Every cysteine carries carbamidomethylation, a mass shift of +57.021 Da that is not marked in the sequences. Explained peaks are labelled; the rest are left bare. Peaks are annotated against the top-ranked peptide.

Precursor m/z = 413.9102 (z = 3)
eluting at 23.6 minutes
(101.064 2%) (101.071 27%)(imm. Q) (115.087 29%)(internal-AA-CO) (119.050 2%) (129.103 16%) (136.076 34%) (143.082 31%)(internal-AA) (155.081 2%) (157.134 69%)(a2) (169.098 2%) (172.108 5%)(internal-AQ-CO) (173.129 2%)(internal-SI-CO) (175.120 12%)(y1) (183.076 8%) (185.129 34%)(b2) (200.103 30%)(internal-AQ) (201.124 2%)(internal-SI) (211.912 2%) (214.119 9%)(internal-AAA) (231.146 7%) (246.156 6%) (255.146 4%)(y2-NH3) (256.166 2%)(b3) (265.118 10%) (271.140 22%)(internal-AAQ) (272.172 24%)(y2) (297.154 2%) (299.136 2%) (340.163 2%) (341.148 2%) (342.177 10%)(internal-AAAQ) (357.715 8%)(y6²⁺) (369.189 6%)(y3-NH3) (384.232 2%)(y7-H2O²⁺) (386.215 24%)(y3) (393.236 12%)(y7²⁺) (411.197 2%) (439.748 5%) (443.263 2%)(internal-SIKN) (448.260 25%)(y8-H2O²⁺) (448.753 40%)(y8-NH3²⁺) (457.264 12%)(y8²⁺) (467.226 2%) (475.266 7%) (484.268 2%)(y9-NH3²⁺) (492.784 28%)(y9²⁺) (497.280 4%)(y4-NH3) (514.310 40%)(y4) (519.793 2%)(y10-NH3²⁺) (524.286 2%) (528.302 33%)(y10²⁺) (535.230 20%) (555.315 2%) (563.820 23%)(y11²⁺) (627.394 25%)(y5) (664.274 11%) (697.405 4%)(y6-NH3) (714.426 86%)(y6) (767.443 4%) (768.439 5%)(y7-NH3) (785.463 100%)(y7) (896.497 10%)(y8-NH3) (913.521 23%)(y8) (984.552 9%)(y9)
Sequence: LAAAQASIKNPR
Probability: 99%
Mods: none
Chemical formula: C53H94N18O16
Calculated mass: 1238.7095 Da
Precursor error: -0.6 ppm
Backbone bonds with an ion: 11 of 11
Protein: Pyruvate, phosphate dikinase (ppdK, Q181Z4)
Taxon: Clostridioides difficile
Measured neutral mass: 1238.709 Da

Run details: The origin of the sample is Clostridioides difficile 630. Sample conditions: strain: 630; material: spores; extract: total spore proteins, urea 8 M. Proteins were proteolysed with trypsin. MS/MS on Q Exactive HF, fragmentation by HCD.